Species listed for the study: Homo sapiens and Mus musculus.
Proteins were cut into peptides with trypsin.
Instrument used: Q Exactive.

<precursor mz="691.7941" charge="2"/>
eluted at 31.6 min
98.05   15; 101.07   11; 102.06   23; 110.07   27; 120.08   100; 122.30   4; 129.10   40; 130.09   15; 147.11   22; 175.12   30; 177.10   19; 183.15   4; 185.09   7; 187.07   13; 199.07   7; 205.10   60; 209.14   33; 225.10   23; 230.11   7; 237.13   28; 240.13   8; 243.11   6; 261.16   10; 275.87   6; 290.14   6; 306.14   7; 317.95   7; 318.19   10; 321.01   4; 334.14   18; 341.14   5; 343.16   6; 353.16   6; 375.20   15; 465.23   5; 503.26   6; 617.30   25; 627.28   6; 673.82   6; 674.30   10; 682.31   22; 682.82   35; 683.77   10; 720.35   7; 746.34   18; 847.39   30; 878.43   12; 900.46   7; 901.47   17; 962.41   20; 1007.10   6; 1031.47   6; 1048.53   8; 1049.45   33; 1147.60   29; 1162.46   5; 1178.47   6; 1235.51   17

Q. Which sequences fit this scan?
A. FGESDTENQNNK
Probability: 0.99

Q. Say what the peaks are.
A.
- y1, 147.11
- y2, 261.16
- y3, 375.20
- y4, 503.26
- y5, 617.30
- y6, 746.34
- y7, 847.39
- y8, 962.41
- y9, 1049.45
- y11, 1235.51
- b2, 205.10
- b3, 334.14
- y1-H2O, 129.10
- y1-NH3, 130.09
- a2, 177.10
- a3, 306.14
- internal-GE, 187.07
- internal-NQ, 243.11
- imm Q, 101.07
- imm E, 102.06
- imm F, 120.08